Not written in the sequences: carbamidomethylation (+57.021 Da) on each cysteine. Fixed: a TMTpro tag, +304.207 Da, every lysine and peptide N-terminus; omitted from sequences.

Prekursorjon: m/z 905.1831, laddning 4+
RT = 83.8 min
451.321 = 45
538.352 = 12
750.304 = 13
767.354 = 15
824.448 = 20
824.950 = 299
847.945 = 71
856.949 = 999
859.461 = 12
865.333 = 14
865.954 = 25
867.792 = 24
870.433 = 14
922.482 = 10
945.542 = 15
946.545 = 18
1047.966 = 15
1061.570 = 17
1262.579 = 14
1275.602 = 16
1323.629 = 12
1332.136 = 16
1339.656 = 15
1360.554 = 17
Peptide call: DIETNTYDDINHNEDIQNVIHS(ph)DSK
Assignment confidence: low, 45%
Close rivals: DIETNTY(ph)DDINHNEDIQNVIHSDSK [very low, 10%]
Neutral mass: 3616.703 Da
Assigned peaks (top candidate): 451.32 = y1 | 538.35 = y2 | 859.46 = b5-H2O

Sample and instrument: The material is from Plasmodium falciparum 3D7. Recorded for this sample: strain: 3D7; material: schizonts; treatment: compound 2 for 2 h then washout for 15 min; extract: phosphopeptides (SMOAC TiO2 and Fe-NTA), high pH reversed-phase fraction; tmt mix: PKG-GFP control, pkg T695A and pkg T695E lines (rapamycin treated), 3 biological x 2 technical replicates; fraction: 4. Enzyme: trypsin. Precursors were fragmented using CID; instrument: Orbitrap Eclipse.